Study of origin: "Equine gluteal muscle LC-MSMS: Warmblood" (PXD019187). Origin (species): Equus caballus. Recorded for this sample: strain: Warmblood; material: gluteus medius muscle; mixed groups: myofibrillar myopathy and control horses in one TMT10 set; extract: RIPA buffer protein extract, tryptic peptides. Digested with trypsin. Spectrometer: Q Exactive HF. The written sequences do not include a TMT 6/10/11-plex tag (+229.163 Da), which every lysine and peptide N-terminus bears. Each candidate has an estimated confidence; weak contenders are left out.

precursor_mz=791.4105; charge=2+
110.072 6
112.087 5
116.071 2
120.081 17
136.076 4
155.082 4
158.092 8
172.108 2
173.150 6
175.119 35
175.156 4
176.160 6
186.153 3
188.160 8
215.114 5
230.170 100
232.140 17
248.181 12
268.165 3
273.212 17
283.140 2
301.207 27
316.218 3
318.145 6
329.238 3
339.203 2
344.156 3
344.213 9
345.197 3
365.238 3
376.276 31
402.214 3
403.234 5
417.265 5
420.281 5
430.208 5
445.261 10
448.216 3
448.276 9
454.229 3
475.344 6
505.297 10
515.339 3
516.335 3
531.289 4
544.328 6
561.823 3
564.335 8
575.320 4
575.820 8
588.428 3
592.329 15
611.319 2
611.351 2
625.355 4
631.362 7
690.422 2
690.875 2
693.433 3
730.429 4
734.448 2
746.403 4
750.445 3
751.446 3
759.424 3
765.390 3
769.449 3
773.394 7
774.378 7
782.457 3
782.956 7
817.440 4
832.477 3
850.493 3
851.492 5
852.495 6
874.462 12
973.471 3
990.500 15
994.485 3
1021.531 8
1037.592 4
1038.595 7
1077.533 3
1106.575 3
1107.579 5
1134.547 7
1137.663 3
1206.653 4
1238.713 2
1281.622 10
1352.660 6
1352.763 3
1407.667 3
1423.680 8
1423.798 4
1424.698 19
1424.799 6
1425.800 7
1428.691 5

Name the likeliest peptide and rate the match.
AFGSPGAGFISEGR (prob. 99%)

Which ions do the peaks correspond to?
175.119 -> y1; 232.140 -> y2; 448.216 -> y4; 765.390 -> y7; 990.500 -> y10; 1077.533 -> y11; 1134.547 -> y12; 1281.622 -> y13; 301.207 -> b1; 448.276 -> b2; 505.297 -> b3; 592.329 -> b4; 746.403 -> b6; 817.440 -> b7; 874.462 -> b8; 1021.531 -> b9; 158.092 -> y1-NH3; 215.114 -> y2-NH3; 344.156 -> y3-NH3; 430.208 -> y4-H2O; 973.471 -> y10-NH3; 273.212 -> a1; 420.281 -> a2; 564.335 -> a4; 283.140 -> internal-PGAG; 112.087 -> imm R-NH3; 120.081 -> imm F; 230.170 -> cleaved tag

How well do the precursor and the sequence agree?
theoretical_mz=791.4148; error=-5.4 ppm.